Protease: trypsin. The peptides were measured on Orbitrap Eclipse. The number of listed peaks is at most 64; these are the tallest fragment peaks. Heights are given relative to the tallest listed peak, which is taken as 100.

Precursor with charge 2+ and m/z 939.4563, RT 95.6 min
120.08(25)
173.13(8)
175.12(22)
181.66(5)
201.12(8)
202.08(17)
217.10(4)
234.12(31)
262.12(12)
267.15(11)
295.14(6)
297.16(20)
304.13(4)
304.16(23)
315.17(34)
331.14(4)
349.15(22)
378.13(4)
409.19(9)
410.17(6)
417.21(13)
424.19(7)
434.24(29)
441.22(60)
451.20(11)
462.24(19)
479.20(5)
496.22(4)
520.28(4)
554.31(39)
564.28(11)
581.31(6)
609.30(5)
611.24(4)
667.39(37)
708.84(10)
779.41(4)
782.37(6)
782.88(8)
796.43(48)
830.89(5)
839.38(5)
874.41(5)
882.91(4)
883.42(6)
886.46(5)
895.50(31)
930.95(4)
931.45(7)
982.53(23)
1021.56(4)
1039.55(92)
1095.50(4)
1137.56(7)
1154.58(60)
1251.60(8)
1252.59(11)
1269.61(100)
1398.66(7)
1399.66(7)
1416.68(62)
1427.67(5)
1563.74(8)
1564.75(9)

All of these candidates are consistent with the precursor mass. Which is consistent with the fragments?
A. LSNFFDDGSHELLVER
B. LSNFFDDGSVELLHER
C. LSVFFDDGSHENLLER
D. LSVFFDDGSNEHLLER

B, LSNFFDDGSVELLHER. b and y ions matched: 18 for A, 21 for B, 5 for C and 7 for D.

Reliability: firm
Fragment matches: 175.12 is y1, 304.16 is y2, 441.22 is y3, 554.31 is y4, 667.39 is y5, 796.43 is y6, 895.50 is y7, 982.53 is y8, 1039.55 is y9, 520.28 is y9 2+, 1154.58 is y10, 1269.61 is y11, 1416.68 is y12, 708.84 is y12 2+, 1563.74 is y13, 782.37 is y13 2+, 882.91 is y15 2+, 201.12 is b2, 315.17 is b3, 462.24 is b4, 609.30 is b5, 424.19 is y3-NH3, 1137.56 is y10-NH3, 1251.60 is y11-H2O, 1398.66 is y12-H2O, 1399.66 is y12-NH3, 830.89 is y14-NH3 2+, 874.41 is y15-NH3 2+, 297.16 is b3-H2O, 173.13 is a2, 434.24 is a4, 581.31 is a5, 930.95 is prec-NH3 2+, 202.08 is int(SN), 234.12 is int(NF-CO), 262.12 is int(NF), 267.15 is int(FF-CO), 295.14 is int(FF), 331.14 is int(SNF-H2O), 349.15 is int(SNF), 378.13 is int(FDD), 409.19 is int(NFF), 410.17 is int(FFD), 496.22 is int(SNFF), 120.08 is F immonium, 782.88 is y13 2+ isotope, 883.42 is y15 2+ isotope, 931.45 is prec-NH3 2+ isotope, 1252.59 is y11-H2O isotope, 1564.75 is y13 isotope